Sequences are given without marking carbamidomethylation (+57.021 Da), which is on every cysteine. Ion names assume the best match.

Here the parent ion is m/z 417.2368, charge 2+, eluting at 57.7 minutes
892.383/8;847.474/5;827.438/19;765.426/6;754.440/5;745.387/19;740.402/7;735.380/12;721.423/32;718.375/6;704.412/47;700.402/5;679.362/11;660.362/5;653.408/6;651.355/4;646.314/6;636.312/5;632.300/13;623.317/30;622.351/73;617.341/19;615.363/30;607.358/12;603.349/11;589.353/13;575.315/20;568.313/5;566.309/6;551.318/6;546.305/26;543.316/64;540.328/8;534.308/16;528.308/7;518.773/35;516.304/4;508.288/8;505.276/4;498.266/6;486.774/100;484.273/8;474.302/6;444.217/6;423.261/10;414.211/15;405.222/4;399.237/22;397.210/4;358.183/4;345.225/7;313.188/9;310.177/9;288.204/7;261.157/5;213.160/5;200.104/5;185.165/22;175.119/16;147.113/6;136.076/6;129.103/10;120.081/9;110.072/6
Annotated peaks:
  110.072 Imm-H
  129.103 y1-H2O
  147.113 y1
  261.157 y3
  623.317 y6
Putative IDs:
* LPHQPGGK [0.55]
* KSSANGLR picked at isotope +1 [0.15]
* something else [0.30]
The fragments do not clearly separate these candidates.
Apparently also in the isolation window: LTPLSHEVISR/3 at m/z 417.91, with y1 175.119, y4 474.302, y5 603.349, y6 740.402, y7 827.438

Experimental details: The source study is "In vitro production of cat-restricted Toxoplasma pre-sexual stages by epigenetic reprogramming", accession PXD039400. Species in the dataset: Homo sapiens and Toxoplasma gondii RH. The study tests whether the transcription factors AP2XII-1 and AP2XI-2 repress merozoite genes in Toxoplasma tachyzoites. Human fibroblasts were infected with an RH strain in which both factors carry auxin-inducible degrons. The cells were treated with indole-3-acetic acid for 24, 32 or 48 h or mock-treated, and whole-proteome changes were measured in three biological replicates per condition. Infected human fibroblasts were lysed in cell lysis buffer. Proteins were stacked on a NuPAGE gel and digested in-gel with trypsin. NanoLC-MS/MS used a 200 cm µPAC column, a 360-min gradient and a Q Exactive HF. The sample: strain: RH AP2XII-1 mAID / AP2XI-2 mAID; material: infected human foreskin fibroblast cells; genotype: AP2XII-1 and AP2XI-2 conditional double knockdown (auxin-inducible degron); treatment: indole-3-acetic acid (AP2 depletion); time: 48 h; medium: DMEM with 10% fetal bovine serum. The protease here was trypsin. Acquired on Q Exactive HF.